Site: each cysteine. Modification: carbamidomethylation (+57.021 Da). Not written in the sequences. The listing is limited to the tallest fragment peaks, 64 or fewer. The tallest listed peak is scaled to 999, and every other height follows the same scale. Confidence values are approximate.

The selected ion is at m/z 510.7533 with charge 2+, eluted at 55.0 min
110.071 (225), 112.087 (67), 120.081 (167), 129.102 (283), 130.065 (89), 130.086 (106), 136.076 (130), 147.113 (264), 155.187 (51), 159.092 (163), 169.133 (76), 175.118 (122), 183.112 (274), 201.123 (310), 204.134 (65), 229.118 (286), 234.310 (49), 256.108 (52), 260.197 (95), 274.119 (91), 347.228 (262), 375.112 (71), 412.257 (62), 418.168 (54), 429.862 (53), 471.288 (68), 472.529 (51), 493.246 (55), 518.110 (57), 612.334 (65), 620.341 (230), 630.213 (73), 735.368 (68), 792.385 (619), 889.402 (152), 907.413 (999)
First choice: IDGDSWSIK
How sure: 99%
Mass error: -0.3 ppm
Backbone bonds with an ion: 7 of 8
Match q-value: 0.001
Source protein: Sodium/calcium exchanger regulatory protein 1 (C4N147)
Residues: 45-53
Neutral mass: 1019.492 Da
Matched peaks: y1-H2O (129.102), y1-NH3 (130.086), y1 (147.113), W immonium (159.092), a2 (201.123), b2 (229.118), internal-SW-H2O (256.108), y2 (260.197), internal-SW (274.119), y3 (347.228), internal-DGDS (375.112), y5 (620.341), y6 (735.368), y7 (792.385), y8-H2O (889.402), y8 (907.413)

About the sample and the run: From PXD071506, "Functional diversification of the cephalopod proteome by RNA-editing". Species in the dataset: Homo sapiens and Doryteuthis pealeii. The enzyme used for digestion was trypsin. How were the spectra acquired? On Orbitrap Exploris 480, using HCD.